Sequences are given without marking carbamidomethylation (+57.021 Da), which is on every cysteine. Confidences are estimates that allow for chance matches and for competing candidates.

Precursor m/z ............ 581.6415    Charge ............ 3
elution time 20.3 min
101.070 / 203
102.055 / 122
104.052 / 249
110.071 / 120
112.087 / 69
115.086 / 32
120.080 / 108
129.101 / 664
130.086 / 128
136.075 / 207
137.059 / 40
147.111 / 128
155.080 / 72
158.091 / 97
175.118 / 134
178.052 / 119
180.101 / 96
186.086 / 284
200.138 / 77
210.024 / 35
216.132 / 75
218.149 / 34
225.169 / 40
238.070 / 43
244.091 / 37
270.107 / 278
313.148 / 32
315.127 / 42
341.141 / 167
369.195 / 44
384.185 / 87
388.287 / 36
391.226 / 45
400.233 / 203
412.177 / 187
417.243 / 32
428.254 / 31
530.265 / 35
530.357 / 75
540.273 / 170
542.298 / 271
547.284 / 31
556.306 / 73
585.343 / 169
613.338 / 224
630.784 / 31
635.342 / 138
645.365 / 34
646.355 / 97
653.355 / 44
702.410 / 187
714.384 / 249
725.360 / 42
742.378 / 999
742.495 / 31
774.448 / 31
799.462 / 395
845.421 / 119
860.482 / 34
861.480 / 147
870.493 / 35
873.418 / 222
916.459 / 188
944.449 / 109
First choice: RLTGNAEMAPGDAAKIK 99%
Molecular formula: C73H127N23O24S
Error: -6.8 ppm
Share of listed intensity explained: 68%
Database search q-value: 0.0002
Protein: Large ribosomal subunit protein bL35 (rpmI, O88059)
Protein positions: 43-59
Observed mass: 1741.903 Da
Order not fixed by the main ion series: R1-G4, G11-D12, K15-I16
Explained peaks: 147.111 -> y1 +K, 388.287 -> y3 +KI, 530.357 -> y5 +AA, 702.410 -> y7 +GD, 799.462 -> y8 +P, 400.233 -> y8 2+, 870.493 -> y9 +A, 428.254 -> b4, 542.298 -> b5 +N, 613.338 -> b6 +A, 742.378 -> b7 +E, 873.418 -> b8 +M, 944.449 -> b9 +A, 129.101 -> y1-H2O, 130.086 -> y1-NH3, 391.226 -> y8-H2O 2+, 725.360 -> b7-NH3, 585.343 -> a6, 714.384 -> a7, 845.421 -> a8, 916.459 -> a9, 244.091 -> int. GDA, 270.107 -> int. PGD, 315.127 -> int. NAE, 341.141 -> int. APGD, 412.177 -> int. PGDAA, 540.273 -> int. PGDAAK, 102.055 -> imm. E, 104.052 -> imm. M, 112.087 -> imm. R-NH3

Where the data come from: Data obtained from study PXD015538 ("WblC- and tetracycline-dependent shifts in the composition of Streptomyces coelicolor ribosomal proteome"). organism=Streptomyces coelicolor A3(2). Sample conditions: strain: A3(2); material: 70S ribosome fraction; genotype: wild type; treatment: untreated. The proteins were cleaved with trypsin. Note that the data were acquired on Q Exactive with HCD fragmentation.